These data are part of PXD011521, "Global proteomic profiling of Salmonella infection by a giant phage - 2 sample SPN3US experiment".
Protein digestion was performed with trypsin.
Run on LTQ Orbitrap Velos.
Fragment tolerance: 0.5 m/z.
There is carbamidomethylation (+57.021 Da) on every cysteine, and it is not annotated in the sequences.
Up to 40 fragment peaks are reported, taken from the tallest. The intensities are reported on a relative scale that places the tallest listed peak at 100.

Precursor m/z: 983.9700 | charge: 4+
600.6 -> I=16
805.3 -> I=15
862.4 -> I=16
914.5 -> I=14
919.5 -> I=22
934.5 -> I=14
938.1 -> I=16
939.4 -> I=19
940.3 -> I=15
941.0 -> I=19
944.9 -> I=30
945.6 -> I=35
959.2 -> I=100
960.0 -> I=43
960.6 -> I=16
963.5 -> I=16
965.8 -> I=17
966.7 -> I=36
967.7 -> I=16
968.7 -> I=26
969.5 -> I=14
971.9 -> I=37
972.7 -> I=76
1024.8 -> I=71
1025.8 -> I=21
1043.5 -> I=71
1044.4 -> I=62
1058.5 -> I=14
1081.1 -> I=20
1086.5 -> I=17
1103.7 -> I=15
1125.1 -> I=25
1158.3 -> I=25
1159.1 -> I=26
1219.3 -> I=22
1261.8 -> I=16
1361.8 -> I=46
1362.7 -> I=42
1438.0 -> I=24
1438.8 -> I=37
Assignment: FLAETDQGPVPVEITEVEDDHVVVDGNHM[Oxidation]LAGQN[Deamidated]LK
Confidence in the match: 0.25
Lower-ranked matches: FLAETDQGPVPVEITEVEDDHVVVDGN[Deamidated]HM[Oxidation]LAGQNLK (prob. 0.25); FLAETDQGPVPVEITEVEDDHVVVDGNHM[Oxidation]LAGQ[Deamidated]NLK (prob. 0.20)
These differ only in where the modification sits.
Precursor neutral mass: 3931.851 Da
Peaks accounted for for the first candidate: 600.6 y11²⁺ | 805.3 b7 | 862.4 b8 | 959.2 y26³⁺ or b9 | 1024.8 y28³⁺ | 1043.5 y29³⁺ | 1058.5 b10 | 1086.5 y30³⁺ | 1158.3 y32³⁺ | 1219.3 y22²⁺